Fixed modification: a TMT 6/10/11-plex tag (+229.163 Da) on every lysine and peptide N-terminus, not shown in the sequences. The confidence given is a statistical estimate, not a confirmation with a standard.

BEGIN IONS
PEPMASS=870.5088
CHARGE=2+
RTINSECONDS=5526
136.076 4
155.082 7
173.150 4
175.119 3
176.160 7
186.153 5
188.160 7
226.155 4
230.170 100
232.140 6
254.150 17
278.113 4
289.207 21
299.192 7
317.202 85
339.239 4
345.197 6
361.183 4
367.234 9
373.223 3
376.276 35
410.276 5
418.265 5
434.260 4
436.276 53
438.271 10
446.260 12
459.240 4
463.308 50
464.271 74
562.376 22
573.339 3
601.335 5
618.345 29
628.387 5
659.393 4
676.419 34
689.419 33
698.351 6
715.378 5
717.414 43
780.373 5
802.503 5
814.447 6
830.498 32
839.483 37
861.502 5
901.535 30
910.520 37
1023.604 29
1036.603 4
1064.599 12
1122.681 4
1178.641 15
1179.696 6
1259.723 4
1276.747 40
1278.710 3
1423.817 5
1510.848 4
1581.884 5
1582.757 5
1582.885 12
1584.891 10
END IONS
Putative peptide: SFPGVLAYNVSK
Estimated confidence: 99%
Not ruled out: none
Modifications: only the fixed ones | Theoretical neutral mass: 1739.0024 Da | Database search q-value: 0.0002 | Order not fixed by the main ion series: none
What each peak is: 376.276: y1, 463.308: y2, 562.376: y3, 676.419: y4, 839.483: y5, 910.520: y6, 1023.604: y7, 1122.681: y8, 1179.696: y9, 1276.747: y10, 1423.817: y11, 317.202: b1, 464.271: b2, 618.345: b4, 717.414: b5, 830.498: b6, 901.535: b7, 1064.599: b8, 1178.641: b9, 659.393: y4-NH3, 446.260: b2-H2O, 289.207: a1, 436.276: a2, 689.419: a5, 802.503: a6, 1036.603: a8, 861.502: parent-H2O^2, 155.082: internal PG, 254.150: internal PGV, 278.113: internal YN, 367.234: internal PGVL, 438.271: internal PGVLA, 601.335: internal PGVLAY, 136.076: Imm-Y, 230.170: cleaved tag

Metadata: Organism(s): Drosophila melanogaster. Experimental condition: run type: fraction series; strain: w1118; material: thorax (skeletal muscle), male; mixed conditions: age 1 week and 8 weeks; fraction: 12. Proteins were proteolysed with trypsin. The instrument was Orbitrap Fusion, and the fragmentation method was HCD.